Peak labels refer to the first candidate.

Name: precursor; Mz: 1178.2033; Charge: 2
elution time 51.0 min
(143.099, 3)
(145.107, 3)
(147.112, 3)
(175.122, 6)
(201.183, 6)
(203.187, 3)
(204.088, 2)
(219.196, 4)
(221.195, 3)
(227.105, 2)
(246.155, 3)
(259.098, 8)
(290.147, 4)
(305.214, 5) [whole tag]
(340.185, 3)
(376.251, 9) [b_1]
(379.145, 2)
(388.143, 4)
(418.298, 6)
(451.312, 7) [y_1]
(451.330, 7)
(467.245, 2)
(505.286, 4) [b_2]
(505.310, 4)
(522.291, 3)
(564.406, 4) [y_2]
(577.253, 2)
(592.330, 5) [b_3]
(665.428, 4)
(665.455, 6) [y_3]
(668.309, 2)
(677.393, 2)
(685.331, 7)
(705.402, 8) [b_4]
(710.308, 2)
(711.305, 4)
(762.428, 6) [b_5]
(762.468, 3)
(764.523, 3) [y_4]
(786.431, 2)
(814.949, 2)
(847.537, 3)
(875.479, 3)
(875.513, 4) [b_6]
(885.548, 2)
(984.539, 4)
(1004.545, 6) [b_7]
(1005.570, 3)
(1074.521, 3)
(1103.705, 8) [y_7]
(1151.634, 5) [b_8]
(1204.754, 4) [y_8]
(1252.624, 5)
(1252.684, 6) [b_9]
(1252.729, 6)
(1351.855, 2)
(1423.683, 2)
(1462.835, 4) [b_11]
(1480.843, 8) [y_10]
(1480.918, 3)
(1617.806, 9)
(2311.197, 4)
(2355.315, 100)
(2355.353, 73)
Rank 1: [+304.2054]-AESLGIEFTPLEVTLK[+304.2054]
ID confidence: firm, 99%
Elemental formula: C94[13C]14H179N23[15N]2O32 | Mass error: +15.4 ppm | Cleavages seen: 14 of 15 | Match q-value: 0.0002 | Neutral mass: 2354.392 Da | Stretches of unproven order: P10-L11

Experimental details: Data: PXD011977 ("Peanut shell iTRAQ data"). Sampled organism(s): Arachis hypogaea. Conditions of this sample: run type: fraction series; material: shell; extract: high-pH reversed-phase peptide fraction; itraq channels: mixed treatment conditions. Digestion of the proteins employed trypsin. The mass spectrometer used for acquisition was TripleTOF 5600.